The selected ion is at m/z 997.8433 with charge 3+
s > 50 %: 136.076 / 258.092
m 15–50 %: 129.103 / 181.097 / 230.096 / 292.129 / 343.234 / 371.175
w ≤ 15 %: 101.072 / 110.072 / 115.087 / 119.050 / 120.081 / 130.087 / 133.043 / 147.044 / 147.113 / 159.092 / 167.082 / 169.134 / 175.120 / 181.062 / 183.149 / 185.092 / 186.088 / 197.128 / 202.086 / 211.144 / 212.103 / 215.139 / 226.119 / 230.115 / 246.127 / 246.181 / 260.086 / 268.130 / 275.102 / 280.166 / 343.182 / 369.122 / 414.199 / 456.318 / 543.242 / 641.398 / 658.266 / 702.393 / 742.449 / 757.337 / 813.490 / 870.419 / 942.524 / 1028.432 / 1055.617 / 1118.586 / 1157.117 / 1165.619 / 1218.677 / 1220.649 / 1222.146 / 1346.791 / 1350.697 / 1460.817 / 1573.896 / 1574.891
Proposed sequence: YQPC(cam)LPSTQEDVINKYLEATGQLPVK (prob. 99%)
PTMs: carbamidomethylation on C4
Formula: C133H211N33O43S
Calculated monoisotopic mass: 2990.5059 Da
Error: +0.7 ppm
Matched intensity: 76%
Protein match: Elongation factor G, mitochondrial (GFM1, Q96RP9)
Species: Homo sapiens
Observed mass: 2990.508 Da
Fragment annotation: 147.113 [y1], 246.181 [y2], 343.234 [y3], 456.318 [y4], 641.398 [y6], 742.449 [y7], 813.490 [y8], 942.524 [y9], 1055.617 [y10], 1218.677 [y11], 1346.791 [y12], 1460.817 [y13], 1573.896 [y14], 1165.619 [y21^2+], 1222.146 [y22^2+], 1350.697 [y24^2+], 292.129 [b2], 129.103 [y1-H2O], 130.087 [y1-NH3], 1157.117 [y21-NH3^2+], 275.102 [b2-NH3], 371.175 [b3-H2O], 167.082 [int(PS-H2O)], 169.134 [int(PV-CO)], 183.149 [int(LP-CO)], 185.092 [int(PS)], 186.088 [int(GQ)], 197.128 [int(PV)], 211.144 [int(LP)], 212.103 [int(TQ-H2O)], 226.119 [int(QP)], 230.096 [int(PC(cam)-CO)], 230.115 [int(TQ)], 258.092 [int(PC(cam))], 414.199 [int(PSTQ)], 543.242 [int(PSTQE)], 658.266 [int(PSTQED)], 101.072 [immonium Q], 133.043 [immonium C(cam)], 136.076 [immonium Y], 1574.891 [y14 13C]

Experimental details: Source species: Homo sapiens. Digested with trypsin. The fragmentation method was HCD.